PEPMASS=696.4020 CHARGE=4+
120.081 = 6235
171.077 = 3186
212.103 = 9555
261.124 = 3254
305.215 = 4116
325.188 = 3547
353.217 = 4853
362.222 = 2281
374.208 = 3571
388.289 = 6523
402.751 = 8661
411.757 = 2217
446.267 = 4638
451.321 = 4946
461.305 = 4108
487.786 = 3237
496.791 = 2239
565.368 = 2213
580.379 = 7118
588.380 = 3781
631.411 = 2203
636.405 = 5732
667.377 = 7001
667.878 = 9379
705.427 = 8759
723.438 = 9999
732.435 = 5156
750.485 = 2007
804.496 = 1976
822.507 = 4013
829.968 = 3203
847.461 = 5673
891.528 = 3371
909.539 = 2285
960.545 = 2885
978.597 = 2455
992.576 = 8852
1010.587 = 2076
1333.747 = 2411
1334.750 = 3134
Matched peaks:
451.32 y1+
588.38 y2+
732.44 y4+
847.46 y5+
960.55 y6+
1333.75 y9+
667.38 y9++
580.38 b2+
750.49 b4+
978.60 b6+
325.19 internal PNL
374.21 internal LPY
120.08 F immonium
305.22 cleaved tag
667.88 y9++ isotope
1334.75 y9+ isotope
Peptide call: FK[TMTpro]LGLDFPNLPYLIDGSHK[TMTpro] 99%
Chemical formula: C120[13C]14H206N26[15N]4O33
Monoisotopic mass: 2781.5715 Da
Explained intensity: 40%
Bonds covered: 9 of 18
Precursor neutral mass: 2781.579 Da

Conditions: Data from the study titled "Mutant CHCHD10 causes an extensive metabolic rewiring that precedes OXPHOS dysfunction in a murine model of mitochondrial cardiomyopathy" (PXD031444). Taxonomy: Mus musculus. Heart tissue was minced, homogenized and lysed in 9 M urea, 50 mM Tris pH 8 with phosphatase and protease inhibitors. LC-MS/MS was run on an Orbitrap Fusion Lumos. The sample: material: heart. Cleaved with trypsin. Fragmentation was carried out by HCD, with Orbitrap Fusion Lumos as the instrument.